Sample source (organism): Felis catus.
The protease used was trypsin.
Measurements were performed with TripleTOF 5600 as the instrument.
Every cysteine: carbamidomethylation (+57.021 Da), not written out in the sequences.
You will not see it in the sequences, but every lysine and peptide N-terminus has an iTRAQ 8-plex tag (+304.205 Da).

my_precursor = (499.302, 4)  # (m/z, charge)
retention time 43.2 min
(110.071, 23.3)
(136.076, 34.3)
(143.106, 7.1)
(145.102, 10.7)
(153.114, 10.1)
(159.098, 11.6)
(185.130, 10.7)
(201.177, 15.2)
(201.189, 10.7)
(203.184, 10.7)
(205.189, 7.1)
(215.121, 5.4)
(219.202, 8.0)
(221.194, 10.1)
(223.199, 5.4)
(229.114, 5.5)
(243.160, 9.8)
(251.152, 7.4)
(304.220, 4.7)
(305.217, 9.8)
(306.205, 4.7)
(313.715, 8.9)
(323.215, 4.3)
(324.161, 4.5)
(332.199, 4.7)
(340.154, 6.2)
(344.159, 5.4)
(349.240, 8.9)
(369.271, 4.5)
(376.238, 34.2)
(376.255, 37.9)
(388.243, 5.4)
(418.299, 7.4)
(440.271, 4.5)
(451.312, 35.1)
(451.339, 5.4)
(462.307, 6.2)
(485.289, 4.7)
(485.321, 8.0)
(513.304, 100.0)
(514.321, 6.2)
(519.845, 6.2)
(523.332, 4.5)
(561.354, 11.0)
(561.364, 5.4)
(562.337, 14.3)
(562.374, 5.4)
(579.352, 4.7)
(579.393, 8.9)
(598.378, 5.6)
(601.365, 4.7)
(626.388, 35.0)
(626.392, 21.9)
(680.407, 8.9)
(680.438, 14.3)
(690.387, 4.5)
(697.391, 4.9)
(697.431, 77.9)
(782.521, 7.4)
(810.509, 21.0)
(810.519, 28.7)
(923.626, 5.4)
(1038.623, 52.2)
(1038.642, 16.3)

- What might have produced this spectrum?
  AHLALIDYLTQK
Estimated confidence: 0.99
Also possible: n/a

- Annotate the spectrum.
    110.071 immonium H
  136.076 immonium Y
  185.130 internal-LA
  251.152 internal-HL
  332.199 y_3-NH3++
  376.255 b_1+
  451.312 y_1+
  462.307 b_6++
  485.321 a_2+
  513.304 b_2+
  561.364 y_2-H2O+
  626.392 b_3+
  680.438 y_3+
  697.431 b_4+
  782.521 a_5+
  810.509 b_5+
  1038.623 b_7+